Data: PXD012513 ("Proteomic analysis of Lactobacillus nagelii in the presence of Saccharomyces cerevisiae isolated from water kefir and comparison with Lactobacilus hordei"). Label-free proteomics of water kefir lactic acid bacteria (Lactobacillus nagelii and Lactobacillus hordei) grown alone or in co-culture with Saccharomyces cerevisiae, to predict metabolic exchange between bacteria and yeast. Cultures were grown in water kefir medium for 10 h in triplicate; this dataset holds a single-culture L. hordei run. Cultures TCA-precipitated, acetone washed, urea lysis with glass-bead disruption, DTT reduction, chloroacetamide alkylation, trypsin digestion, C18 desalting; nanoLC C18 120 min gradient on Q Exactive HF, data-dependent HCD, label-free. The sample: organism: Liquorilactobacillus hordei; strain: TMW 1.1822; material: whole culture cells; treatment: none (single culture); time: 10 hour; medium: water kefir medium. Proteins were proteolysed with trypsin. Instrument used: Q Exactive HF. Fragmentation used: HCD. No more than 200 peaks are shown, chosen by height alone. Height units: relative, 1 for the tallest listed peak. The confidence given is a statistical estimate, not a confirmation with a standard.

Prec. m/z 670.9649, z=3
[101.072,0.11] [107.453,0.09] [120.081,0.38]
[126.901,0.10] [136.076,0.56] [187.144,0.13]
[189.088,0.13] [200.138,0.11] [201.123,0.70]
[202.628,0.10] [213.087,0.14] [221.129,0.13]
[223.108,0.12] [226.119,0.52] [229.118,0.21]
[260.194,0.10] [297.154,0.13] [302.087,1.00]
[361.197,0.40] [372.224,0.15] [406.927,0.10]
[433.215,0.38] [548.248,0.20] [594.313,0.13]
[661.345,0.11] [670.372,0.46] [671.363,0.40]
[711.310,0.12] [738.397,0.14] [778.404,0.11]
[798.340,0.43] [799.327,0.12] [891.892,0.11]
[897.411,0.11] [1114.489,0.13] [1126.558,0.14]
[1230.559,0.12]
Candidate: DLDGQFHDSVVSYDGSNR
Probability: 90%
Elemental formula: C84H123N25O33 | Calculated mass: 2009.8715 Da | Mass error: +0.7 ppm | Backbone bonds with an ion: 6 of 17 | Order taken from the database: D1-L2, D3-V10, G15-R18
Peak identities: 101.07 = immonium Q, 120.08 = immonium F, 136.08 = immonium Y, 201.12 = a2, 229.12 = b2, 433.22 = y4, 548.25 = y5, 711.31 = y6, 798.34 = y7, 891.89 = y16++, 897.41 = y8, 1114.49 = b10